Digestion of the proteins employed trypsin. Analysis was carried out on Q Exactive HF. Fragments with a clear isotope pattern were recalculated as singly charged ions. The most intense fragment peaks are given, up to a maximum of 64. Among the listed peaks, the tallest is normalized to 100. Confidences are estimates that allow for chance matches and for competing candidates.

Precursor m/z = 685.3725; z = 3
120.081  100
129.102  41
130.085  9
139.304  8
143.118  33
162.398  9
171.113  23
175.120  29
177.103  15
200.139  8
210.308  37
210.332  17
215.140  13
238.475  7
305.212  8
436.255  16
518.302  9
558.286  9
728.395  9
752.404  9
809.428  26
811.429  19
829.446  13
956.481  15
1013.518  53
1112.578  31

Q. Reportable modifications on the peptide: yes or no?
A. No, there is none to report.

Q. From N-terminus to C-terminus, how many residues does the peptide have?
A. Number of residues: 21.

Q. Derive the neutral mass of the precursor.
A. Mass (neutral) 2053.096 Da, computed as (m/z − 1.00728) × 3.

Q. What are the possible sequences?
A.
1. AVAKGDSVTLVGFGSFSAGKR: 99%

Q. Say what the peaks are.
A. y1 175.120 | y5 518.302 | y7 752.404 | y8 809.428 | y10 1013.518 | y11 1112.578 | b2 171.113 | b8 728.395 | b9 829.446 | b9-H2O 811.429 | a2 143.118 | int(AK) 200.139 | int(TL) 215.140 | imm. F 120.081

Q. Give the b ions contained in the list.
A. b2, b8 and b9.